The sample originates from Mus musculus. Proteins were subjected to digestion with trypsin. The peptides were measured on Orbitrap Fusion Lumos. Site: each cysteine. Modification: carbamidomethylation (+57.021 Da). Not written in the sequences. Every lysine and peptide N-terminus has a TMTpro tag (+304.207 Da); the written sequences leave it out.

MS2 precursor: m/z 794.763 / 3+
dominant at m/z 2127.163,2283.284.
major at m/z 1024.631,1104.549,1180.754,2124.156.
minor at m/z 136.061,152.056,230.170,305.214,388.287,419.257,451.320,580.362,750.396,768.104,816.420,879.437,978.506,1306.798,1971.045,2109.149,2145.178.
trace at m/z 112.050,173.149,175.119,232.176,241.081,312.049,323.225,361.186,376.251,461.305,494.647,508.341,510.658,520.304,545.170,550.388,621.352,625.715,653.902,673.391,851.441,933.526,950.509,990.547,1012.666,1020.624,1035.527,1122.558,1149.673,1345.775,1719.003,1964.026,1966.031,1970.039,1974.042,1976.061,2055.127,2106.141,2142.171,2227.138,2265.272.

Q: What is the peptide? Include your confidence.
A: NTTEEVGS(ph)PAKEK
Certainty: secure
Alternatives: none found

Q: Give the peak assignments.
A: 305.214 (whole tag), 419.257 (b1+), 451.320 (y1+), 520.304 (b2+), 580.362 (y2+), 621.352 (b3+), 653.902 (y7-H3PO4++), 750.396 (b4+), 851.441 (a5+), 879.437 (b5+), 933.526 (y12-H3PO4++), 950.509 (a6+), 978.506 (b6+), 1012.666 (y3+), 1035.527 (b7+), 1104.549 (b8-H3PO4+), 1180.754 (y5+), 1306.798 (y7-H3PO4+), 1964.026 (y12+)

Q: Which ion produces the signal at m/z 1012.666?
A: The peak at m/z 1012.666 is assigned to y3+, which represents the last 3 residues (KEK), charge 1+.

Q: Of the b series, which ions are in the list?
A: b1, b2, b3, b4, b5, b6 and b7.

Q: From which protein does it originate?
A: Terminal uridylyltransferase 7 (Tut7, Q5BLK4), residues 698 to 710.

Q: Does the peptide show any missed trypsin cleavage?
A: 1 in total, after K11.